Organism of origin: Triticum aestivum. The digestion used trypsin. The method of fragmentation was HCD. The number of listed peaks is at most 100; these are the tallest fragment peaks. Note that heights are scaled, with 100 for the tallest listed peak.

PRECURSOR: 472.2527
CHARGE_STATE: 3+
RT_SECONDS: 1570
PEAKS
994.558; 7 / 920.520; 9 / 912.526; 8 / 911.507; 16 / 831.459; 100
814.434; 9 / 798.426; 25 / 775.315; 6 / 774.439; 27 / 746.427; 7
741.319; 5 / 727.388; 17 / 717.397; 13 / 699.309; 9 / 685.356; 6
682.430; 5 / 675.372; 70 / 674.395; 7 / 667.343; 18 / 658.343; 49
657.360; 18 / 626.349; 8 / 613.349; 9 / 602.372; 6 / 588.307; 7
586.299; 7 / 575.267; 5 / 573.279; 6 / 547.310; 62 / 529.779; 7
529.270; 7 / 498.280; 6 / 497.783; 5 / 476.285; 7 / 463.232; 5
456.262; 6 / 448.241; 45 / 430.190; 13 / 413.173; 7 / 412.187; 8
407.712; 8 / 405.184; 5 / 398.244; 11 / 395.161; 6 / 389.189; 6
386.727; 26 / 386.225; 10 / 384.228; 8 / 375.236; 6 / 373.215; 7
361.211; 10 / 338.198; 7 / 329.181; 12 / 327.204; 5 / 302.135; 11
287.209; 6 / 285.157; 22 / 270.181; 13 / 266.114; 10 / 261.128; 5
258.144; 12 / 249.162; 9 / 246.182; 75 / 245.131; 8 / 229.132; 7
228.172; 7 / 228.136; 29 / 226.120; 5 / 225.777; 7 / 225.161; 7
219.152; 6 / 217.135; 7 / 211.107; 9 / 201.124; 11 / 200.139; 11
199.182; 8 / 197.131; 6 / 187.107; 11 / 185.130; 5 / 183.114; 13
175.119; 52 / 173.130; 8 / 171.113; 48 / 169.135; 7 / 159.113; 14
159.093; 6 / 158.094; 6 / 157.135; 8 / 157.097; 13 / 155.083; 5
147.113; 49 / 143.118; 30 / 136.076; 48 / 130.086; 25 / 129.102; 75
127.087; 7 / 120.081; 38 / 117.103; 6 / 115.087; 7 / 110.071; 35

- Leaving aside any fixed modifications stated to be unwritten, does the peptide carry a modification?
  Affirmative: oxidation on M5.

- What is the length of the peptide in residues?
  The peptide has 13 residues.

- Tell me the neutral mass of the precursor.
  Mass (neutral) 1413.736 Da, computed as (m/z − 1.00728) × 3.

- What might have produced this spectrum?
  #1 VSGLM[+15.9949]LANHTSIR, 0.99

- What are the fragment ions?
  110.071 [imm(H)] | 158.094 [y1-NH3] | 159.113 [a2] | 175.119 [y1] | 187.107 [b2] | 226.120 [b3-H2O] | 375.236 [y3] | 456.262 [y8^2] | 476.285 [y4] | 529.779 [y9^2] | 613.349 [y5] | 626.349 [y12-CH4SO^2] | 658.343 [y12^2] | 727.388 [y6] | 798.426 [y7] | 911.507 [y8]

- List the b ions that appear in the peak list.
  b2.

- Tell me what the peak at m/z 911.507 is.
  That peak, m/z 911.507, is y8: the last 8 residues (LANHTSIR), charge 1+.